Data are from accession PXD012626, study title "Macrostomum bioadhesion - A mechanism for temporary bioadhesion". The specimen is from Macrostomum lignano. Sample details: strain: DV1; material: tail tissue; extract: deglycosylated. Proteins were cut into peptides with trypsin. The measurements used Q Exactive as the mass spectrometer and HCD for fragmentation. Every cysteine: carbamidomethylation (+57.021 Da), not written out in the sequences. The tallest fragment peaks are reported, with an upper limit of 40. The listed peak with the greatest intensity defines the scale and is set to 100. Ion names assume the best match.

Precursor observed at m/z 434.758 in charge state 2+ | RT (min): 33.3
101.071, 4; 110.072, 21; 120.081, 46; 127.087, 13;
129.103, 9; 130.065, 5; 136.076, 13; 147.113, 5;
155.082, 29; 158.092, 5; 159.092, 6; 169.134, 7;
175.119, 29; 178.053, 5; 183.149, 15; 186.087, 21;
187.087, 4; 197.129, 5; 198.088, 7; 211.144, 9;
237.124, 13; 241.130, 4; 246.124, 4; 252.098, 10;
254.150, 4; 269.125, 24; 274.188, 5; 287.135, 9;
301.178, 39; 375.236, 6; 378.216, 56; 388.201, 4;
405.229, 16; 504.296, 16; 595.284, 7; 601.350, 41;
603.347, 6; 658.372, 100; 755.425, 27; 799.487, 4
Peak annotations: internal PG-CO at 127.087, internal PG at 155.082, y(1)-NH3 at 158.092, internal PV-CO at 169.134, y(1) at 175.119, a(2) at 183.149, internal PV at 197.129, b(2) at 211.144, internal GPV at 254.150, y(2) at 274.188, y(5)²⁺ at 301.178, y(7)²⁺ at 378.216, y(3)-NH3 at 388.201, y(3) at 405.229, y(4) at 504.296, y(5) at 601.350, y(6) at 658.372, y(7) at 755.425
Candidates:
* LPGPVMVR (confidence 0.70)
* IPGPVMVR (confidence 0.30)
The I/L forms fit the peaks equally well.
Neutral mass: 867.501 Da